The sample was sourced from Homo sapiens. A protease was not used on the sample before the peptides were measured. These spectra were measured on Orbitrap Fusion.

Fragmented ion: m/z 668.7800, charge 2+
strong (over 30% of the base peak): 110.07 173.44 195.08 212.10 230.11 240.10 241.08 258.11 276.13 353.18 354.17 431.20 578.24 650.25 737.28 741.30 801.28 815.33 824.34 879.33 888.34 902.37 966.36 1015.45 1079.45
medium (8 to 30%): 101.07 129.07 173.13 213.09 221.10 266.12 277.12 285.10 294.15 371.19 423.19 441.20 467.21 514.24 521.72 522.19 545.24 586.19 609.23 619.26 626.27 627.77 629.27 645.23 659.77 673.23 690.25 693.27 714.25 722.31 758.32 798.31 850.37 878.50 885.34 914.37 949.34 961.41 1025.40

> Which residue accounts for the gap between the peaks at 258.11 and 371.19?
The peaks are 113.08 apart, matching leucine or isoleucine (L/I) with residue mass 113.08.

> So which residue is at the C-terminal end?
F = phenylalanine.

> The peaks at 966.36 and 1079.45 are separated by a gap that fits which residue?
Gap of 113.09 observed, consistent with residue mass 113.08 for leucine or isoleucine (L/I).

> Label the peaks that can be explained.
294.15 -> y2 +QF, 431.20 -> y3 +H, 578.24 -> y4 +M(+15.99), 693.27 -> y5 +D, 879.33 -> y7 +GE, 966.36 -> y8 +S, 1079.45 -> y9 +L, 258.11 -> b2 +QE, 371.19 -> b3 +L, 276.13 -> y2-H2O, 277.12 -> y2-NH3, 514.24 -> y4-CH4SO, 629.27 -> y5-CH4SO, 758.32 -> y6-CH4SO, 815.33 -> y7-CH4SO, 902.37 -> y8-CH4SO, 949.34 -> y8-NH3, 1015.45 -> y9-CH4SO, 240.10 -> b2-H2O, 241.08 -> b2-NH3, 353.18 -> b3-H2O, 354.17 -> b3-NH3, 441.20 -> b4-NH3, 626.27 -> b6-H2O, 741.30 -> b7-H2O, 888.34 -> b8-H2O, 1025.40 -> b9-H2O, 101.07 -> a1, 230.11 -> a2, 659.77 -> prec-H2O^2+, 266.12 -> internal HQ, 285.10 -> internal M(+15.99)H, 110.07 -> imm. H

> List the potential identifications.
QELSGEDM(+15.99)HQF
Estimated confidence: almost certain, 99%
Not ruled out: -